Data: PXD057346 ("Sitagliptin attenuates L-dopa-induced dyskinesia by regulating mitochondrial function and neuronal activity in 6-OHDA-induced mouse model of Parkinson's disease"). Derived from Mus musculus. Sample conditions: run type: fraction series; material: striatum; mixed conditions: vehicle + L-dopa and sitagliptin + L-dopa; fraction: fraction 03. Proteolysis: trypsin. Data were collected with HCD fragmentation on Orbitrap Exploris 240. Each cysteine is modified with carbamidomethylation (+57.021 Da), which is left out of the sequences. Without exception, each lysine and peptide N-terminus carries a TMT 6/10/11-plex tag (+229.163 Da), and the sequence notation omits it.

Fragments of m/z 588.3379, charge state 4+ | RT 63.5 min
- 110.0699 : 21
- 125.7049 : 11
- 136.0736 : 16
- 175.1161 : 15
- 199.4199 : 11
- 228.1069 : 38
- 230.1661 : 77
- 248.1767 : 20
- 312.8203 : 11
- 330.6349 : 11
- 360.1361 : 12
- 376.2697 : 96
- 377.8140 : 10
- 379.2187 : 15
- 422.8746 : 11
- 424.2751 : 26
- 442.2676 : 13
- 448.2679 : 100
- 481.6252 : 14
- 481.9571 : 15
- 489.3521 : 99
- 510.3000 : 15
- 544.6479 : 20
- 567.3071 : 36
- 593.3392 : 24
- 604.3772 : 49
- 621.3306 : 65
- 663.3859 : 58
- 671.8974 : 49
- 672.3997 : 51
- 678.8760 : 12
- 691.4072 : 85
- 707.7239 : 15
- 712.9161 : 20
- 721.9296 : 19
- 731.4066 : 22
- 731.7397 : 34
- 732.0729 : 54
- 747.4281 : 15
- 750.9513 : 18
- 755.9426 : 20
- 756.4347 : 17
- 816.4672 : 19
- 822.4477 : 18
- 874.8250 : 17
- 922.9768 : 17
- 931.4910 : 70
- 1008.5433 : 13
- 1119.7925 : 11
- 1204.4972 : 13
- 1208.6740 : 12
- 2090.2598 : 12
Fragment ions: 376.2697 [y1], 489.3521 [y2], 604.3772 [y3], 691.4072 [y4], 822.4477 [y5], 1008.5433 [y7], 379.2187 [b4(2+)], 671.8974 [b7(2+)], 448.2679 [b7(3+)], 510.3000 [b9(3+)], 931.4910 [b12(2+)], 621.3306 [b12(3+)], 663.3859 [b7-17(2+)], 712.9161 [b8-17(2+)], 755.9426 [b9-18(2+)], 756.4347 [b9-17(2+)], 922.9768 [b12-17(2+)], 230.1661 [intact tag], 672.3997 [b7(2+)+i]
Sequences that fit:
1) LREEIKDVSMSDLK, probability 0.99
Modifications: only the fixed ones
Theoretical neutral mass: 2349.3546 Da
Precursor error: -13.7 ppm
Share of listed intensity explained: 61%
Bonds covered: 7 of 13
Protein: Exocyst complex component 6B (Exoc6b, A6H5Z3)
Residues: 189-202
Protein's organism: Mus musculus
Order taken from the database: L1-E4, I5-D7, V8-S9